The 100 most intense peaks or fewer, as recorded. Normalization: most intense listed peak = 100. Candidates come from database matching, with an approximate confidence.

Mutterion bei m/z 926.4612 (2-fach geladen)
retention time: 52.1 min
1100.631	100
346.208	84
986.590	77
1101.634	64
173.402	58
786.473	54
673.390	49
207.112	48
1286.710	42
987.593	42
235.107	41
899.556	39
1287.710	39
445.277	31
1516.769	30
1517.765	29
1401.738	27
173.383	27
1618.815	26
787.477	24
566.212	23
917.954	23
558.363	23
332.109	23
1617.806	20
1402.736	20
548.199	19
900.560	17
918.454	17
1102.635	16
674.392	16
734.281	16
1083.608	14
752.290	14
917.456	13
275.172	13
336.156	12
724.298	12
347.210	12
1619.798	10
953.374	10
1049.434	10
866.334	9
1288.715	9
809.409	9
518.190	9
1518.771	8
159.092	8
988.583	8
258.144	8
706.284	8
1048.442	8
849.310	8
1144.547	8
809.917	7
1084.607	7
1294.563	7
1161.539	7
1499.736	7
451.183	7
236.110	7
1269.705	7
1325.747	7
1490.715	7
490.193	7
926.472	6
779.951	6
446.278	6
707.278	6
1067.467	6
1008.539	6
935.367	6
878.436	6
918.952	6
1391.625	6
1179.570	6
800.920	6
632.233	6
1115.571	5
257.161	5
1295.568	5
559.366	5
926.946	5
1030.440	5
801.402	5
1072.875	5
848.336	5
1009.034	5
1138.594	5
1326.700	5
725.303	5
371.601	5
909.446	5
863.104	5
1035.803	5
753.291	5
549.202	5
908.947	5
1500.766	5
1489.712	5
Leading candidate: SFTDDWNSLLDLVAQK
Reliability: 0.99
Modifications: none
Monoisotopic mass: 1850.9050 Da
Mass error: +1.5 ppm
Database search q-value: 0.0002
Protein match: Transaldolase (tal, A0A0D8FYC5)
Protein positions: 339-354
Species: Ferrimicrobium acidiphilum
Observed mass: 1850.908 Da
Fragment ions: 1100.631: y10, 346.208: y3, 986.590: y9, 1101.634: y10 M+1, 786.473: y7, 673.390: y6, 207.112: a2, 1286.710: y11, 987.593: y9 M+1, 235.107: b2, 899.556: y8, 1287.710: y11 M+1, 445.277: y4, 1516.769: y13, 1517.765: y13 M+1, 1401.738: y12, 1618.815: y14 M+1, 787.477: y7 M+1, 566.212: b5, 917.954: parent-17^2, 558.363: y5, 332.109: int(TDD), 1617.806: y14, 1402.736: y12 M+1, 548.199: b5-18, 900.560: y8 M+1, 918.454: parent-17^2 M+1, 1102.635: y10 M+2, 674.392: y6 M+1, 734.281: b6-18, 1083.608: y10-17, 752.290: b6, 917.456: parent-18^2, 275.172: y2, 336.156: b3, 724.298: a6, 347.210: y3 M+1, 953.374: b8, 866.334: b7, 1288.715: y11 M+2, 809.409: y14^2, 518.190: int(TDDW), 1518.771: y13 M+2, 159.092: W immonium, 258.144: y2-17, 1048.442: b9-18, 849.310: b7-17, 809.917: y14^2 M+1, 1084.607: y10-17 M+1, 1294.563: b11, 1499.736: y13-17, 451.183: b4, 236.110: b2 M+1, 446.278: y4 M+1, 918.952: parent-17^2 M+2, 257.161: y2-18, 1295.568: b11 M+1, 559.366: y5 M+1, 725.303: a6 M+1, 753.291: b6 M+1, 549.202: b5-18 M+1

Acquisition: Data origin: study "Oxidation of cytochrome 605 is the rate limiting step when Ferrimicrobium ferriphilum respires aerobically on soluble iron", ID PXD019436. The sample comes from Ferrimicrobium acidiphilum DSM 19497. Conditions of this sample: run type: fraction series; strain: DSM 19497; material: cells; fraction: basic reverse phase fraction 03. The proteins had been digested by trypsin. Instrument = Orbitrap Fusion; fragmentation = HCD.